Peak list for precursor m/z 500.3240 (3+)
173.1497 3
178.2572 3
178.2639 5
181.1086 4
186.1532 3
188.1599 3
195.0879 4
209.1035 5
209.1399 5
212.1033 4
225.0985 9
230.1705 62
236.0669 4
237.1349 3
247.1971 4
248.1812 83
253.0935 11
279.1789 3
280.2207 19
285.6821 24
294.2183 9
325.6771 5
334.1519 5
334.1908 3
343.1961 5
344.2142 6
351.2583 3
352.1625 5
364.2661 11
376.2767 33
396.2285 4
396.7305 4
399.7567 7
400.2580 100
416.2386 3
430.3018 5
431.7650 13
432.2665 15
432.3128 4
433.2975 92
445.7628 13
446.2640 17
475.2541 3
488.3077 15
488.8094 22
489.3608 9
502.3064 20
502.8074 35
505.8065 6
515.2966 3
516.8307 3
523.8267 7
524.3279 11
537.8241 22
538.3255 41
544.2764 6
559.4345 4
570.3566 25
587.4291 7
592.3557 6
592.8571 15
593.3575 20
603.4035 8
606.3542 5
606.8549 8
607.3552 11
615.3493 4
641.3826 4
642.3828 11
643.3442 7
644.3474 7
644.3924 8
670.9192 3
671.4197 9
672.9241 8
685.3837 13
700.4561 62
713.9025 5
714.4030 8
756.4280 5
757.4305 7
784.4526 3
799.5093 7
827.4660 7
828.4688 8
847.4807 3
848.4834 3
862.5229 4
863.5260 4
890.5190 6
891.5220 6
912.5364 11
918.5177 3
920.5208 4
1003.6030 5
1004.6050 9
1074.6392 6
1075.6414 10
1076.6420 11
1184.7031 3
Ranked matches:
#1 (tmt)-K(tmt)PDPNIK(tmt)	65%
#2 (tmt)-K(tmt)PDPNLK(tmt)	30%
Mass alone cannot separate the I and L versions.
Observed mass: 1497.950 Da
Fragment matches (best match): cleaved tag 230.1705; b1(2+) 294.2183; y1 376.2767; b3(2+) 400.2580; y2 489.3608; b5(2+) 505.8065; a1 559.4345; b1 587.4291; y3 603.4035; y4 700.4561; b3 799.5093; y6 912.5364

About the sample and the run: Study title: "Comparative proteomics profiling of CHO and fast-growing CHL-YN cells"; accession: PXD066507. Sample from Cricetulus griseus. Recorded for this sample: tmt channels: CHO-K1-IgG cells, CHL-YN-IgG cells, lung tissue (triplicates); fraction: 24. The proteins underwent trypsin digestion. The mass spectrometer used was Orbitrap Fusion Lumos, with HCD as the fragmentation method.